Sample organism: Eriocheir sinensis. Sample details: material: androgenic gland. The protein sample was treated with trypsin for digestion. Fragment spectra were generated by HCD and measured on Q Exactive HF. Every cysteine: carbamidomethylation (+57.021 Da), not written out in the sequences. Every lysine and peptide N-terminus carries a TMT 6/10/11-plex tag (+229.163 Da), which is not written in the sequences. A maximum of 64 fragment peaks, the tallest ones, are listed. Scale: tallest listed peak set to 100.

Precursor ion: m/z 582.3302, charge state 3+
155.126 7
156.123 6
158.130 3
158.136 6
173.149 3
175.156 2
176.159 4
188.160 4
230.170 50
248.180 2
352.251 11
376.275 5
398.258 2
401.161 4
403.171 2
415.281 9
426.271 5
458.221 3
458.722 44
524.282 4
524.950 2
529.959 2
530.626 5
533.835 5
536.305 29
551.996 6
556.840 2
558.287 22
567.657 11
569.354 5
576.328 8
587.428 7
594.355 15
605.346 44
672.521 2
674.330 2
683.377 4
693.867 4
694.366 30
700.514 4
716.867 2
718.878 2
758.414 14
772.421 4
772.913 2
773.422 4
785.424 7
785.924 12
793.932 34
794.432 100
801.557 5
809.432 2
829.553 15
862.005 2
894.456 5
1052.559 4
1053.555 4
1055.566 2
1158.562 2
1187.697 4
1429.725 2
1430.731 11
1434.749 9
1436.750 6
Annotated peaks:
| m/z | ion |
|---|---|
| 376.275 | y(1) |
| 536.305 | y(2) |
| 458.722 | y(6) 2+ |
| 1158.562 | y(8) |
| 587.428 | b(1) |
| 700.514 | b(2) |
| 829.553 | b(3) |
| 415.281 | b(3) 2+ |
| 605.346 | b(7) 2+ |
| 672.521 | a(2) |
| 801.557 | a(3) |
| 576.328 | prec-H2O 3+ |
| 230.170 | tag ion |
Possible peptides:
1. KLEAATDCK plus a sodium ion in place of a proton (+21.982 Da), site not determined	90%
From protein: Arginine kinase (Q9NH48)
Protein positions: 16-24